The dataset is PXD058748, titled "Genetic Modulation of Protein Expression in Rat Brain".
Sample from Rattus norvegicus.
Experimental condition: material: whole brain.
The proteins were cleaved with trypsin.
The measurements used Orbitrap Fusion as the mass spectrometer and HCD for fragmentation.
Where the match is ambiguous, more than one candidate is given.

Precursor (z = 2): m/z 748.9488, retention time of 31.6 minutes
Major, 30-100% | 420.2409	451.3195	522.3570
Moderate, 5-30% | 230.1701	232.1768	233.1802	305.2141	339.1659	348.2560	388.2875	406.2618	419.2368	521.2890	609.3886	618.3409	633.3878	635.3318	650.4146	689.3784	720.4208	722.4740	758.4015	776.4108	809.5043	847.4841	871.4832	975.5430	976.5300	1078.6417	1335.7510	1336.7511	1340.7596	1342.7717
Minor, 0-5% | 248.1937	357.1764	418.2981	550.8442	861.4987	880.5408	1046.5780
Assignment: [+304.2071]-TDNLVQAK[+304.2071], 0.99
Molecular formula: C53[13C]14H115N13[15N]4O20
Matched intensity: 38%
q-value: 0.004
Measured neutral mass: 1495.883 Da
Assigned peaks: [(451.32, "y1"), (522.36, "y2"), (650.41, "y3"), (406.26, "b1"), (521.29, "b2"), (635.33, "b3"), (847.48, "b5"), (975.54, "b6"), (1046.58, "b7"), (633.39, "y3-NH3"), (305.21, "tag ion")]